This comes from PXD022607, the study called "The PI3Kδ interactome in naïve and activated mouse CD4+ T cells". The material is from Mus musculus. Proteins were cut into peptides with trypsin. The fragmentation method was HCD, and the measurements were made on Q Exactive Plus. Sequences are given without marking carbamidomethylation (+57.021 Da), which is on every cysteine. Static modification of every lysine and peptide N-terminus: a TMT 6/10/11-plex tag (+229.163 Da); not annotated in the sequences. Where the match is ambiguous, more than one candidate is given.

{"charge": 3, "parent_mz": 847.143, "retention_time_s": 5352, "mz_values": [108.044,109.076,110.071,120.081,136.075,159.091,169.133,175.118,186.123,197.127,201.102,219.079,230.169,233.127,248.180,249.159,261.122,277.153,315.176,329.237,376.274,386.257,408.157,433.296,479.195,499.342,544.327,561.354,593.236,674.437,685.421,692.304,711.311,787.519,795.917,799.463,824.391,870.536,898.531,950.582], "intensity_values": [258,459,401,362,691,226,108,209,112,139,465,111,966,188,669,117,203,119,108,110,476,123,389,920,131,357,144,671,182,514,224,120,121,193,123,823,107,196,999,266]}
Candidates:
  VGIWNVPYM(ox)ANVYLIQGK - 0.99
Modifications: oxidation on M9
Elemental formula: C114[13C]8H189N25[15N]2O29S
Source protein: Procollagen-lysine,2-oxoglutarate 5-dioxygenase 2 (Plod2, Q9R0B9)
Location: 453-470
Taxon: Mus musculus
Precursor neutral mass: 2538.407 Da
Order not shown by the fragments: P7-V12
Peak identities: y1 = 376.274 | y2 = 433.296 | y3 = 561.354 | y4 = 674.437 | y5 = 787.519 | y6 = 950.582 | b1 = 329.237 | b2 = 386.257 | b3 = 499.342 | b4 = 685.421 | b5 = 799.463 | b6 = 898.531 | y3-NH3 = 544.327 | a6 = 870.536 | int. VP-CO = 169.133 | int. VP = 197.127 | int. M(ox)A = 219.079 | int. PY-CO = 233.127 | int. YL-CO = 249.159 | int. PY = 261.122 | int. YL = 277.153 | int. PYM(ox) = 408.157 | int. PYM(ox)A = 479.195 | int. PYM(ox)AN = 593.236 | int. PYM(ox)ANV = 692.304 | imm. Y = 136.075 | imm. W = 159.091 | intact tag = 230.169